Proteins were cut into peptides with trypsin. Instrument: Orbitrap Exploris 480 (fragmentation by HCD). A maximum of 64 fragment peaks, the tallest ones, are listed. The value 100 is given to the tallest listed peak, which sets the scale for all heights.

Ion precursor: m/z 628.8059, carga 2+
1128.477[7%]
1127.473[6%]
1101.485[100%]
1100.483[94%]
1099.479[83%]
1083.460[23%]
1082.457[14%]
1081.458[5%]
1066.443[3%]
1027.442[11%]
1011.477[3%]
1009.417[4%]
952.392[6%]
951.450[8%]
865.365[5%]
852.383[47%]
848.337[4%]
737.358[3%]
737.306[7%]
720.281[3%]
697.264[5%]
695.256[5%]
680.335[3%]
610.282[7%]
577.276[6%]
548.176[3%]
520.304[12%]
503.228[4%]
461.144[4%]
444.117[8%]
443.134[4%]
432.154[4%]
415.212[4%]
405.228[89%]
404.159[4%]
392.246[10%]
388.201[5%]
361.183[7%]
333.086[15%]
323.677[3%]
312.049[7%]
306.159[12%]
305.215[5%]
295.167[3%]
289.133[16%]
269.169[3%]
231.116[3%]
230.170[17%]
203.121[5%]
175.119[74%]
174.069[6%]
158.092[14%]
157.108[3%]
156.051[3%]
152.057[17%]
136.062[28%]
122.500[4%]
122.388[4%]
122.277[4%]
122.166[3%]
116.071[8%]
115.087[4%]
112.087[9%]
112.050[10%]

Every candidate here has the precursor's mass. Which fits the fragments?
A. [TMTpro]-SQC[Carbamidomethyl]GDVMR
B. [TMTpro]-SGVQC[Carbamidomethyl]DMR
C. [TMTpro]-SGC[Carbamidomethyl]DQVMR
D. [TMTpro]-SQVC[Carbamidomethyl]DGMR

Choice A ([TMTpro]-SQC[Carbamidomethyl]GDVMR). How many b and y ions does each candidate match? 12 for A, 5 for B, 7 for C and 7 for D.

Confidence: 99%
Peak annotations:
405.228: y3
175.119: y1
852.383: b5
289.133: y2-17
333.086: int C[Carbamidomethyl]GD
158.092: y1-17
306.159: y2
520.304: b2
392.246: b1
112.087: imm. R-17
951.450: b6
737.306: y6
577.276: y5
865.365: y7
305.215: tag ion
388.201: y3-17
503.228: y4-17
461.144: int QC[Carbamidomethyl]GD
432.154: int C[Carbamidomethyl]GDV
848.337: y7-17
680.335: b3
737.358: b4
157.108: y1-18
720.281: y6-17